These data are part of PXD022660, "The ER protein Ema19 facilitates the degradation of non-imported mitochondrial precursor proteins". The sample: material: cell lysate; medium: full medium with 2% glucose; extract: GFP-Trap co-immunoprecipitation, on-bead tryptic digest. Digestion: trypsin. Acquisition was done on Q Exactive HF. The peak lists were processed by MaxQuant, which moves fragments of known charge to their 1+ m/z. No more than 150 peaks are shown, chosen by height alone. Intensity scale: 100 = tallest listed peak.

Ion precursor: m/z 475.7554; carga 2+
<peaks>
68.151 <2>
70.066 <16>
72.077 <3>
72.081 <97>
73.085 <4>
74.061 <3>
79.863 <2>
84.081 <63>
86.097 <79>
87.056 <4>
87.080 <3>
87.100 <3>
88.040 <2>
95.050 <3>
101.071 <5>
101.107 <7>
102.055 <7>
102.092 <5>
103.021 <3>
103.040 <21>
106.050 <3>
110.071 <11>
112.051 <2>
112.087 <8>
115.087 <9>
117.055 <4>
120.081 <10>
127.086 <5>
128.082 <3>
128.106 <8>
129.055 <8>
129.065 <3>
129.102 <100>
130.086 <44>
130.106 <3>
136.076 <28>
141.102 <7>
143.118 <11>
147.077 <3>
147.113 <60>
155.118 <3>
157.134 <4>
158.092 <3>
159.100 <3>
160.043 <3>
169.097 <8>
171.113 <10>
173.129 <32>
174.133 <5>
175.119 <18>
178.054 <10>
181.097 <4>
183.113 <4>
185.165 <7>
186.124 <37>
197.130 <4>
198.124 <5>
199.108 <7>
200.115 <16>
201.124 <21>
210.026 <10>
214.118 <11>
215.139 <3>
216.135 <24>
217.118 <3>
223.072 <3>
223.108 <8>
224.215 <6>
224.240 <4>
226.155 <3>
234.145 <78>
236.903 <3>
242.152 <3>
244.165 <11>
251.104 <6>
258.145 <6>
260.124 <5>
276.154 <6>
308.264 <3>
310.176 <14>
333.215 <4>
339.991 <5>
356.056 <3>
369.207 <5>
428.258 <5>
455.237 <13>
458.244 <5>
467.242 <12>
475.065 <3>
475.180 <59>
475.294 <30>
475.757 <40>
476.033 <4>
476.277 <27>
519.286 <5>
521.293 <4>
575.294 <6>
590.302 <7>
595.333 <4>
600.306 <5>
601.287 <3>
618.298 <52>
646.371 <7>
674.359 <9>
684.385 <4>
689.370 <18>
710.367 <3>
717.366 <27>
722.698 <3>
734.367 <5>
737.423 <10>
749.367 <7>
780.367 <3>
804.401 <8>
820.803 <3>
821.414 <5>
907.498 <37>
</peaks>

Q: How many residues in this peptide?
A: Number of residues: 8.

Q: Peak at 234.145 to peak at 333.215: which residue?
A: Here the gap is 99.070, a match for valine (V) with its residue mass of 99.068.

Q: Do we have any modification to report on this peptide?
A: Yes, the following: carbamylation on the N-terminus.

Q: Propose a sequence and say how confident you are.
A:
#1 [+43.0058]-RPASYVSK - 0.85

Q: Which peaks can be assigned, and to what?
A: imm P 70.066, imm V 72.081, imm V isotope 73.085, imm K-NH3 84.081, imm K 101.107, imm R-NH3 112.087, y1-H2O 129.102, y1-NH3 130.086, y1-H2O isotope 130.106, imm Y 136.076, y1 147.113, b1 200.115, y2-H2O 216.135, y2-NH3 217.118, y2 234.145, y3 333.215, b4 455.237, p-NH3 2+ 467.242, p 2+ 475.757, a5 590.302, b5 618.298, a6 689.370, b6 717.366, y7-NH3 734.367, b7 804.401

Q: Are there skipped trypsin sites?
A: No missed sites.

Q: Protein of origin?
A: Multifunctional protein URA2 (URA2, P07259, Saccharomyces cerevisiae), residues 1449 to 1456.